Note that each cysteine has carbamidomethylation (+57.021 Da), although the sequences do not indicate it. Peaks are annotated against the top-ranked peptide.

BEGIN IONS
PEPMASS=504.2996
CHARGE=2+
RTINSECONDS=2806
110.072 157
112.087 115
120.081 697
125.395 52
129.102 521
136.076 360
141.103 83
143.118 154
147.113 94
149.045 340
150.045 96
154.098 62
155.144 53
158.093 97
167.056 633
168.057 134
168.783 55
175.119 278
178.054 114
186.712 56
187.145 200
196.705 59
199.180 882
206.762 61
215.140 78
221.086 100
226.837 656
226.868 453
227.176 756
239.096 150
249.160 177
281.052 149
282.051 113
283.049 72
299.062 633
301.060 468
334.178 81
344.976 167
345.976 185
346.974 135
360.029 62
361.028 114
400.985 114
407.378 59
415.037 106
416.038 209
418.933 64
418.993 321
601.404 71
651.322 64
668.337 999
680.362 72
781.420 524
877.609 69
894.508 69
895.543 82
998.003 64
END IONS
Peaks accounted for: 112.087 [immonium R-NH3], 129.102 [y1-H2O], 136.076 [immonium Y], 147.113 [y1], 199.180 [a2], 227.176 [b2], 668.337 [y5], 781.420 [y6], 894.508 [y7]
Best candidate: LLIYRSN[Deamidated]K 60%; alternatively LLIYGVSSR 20%; alternatively another sequence or form 20%
Neutral mass: 1006.585 Da

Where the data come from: The sample under study is from Equus caballus. Sample conditions: health: non-pregnant; time: day 14 post-ovulation. The proteins were cleaved with trypsin. Fragmentation method: HCD.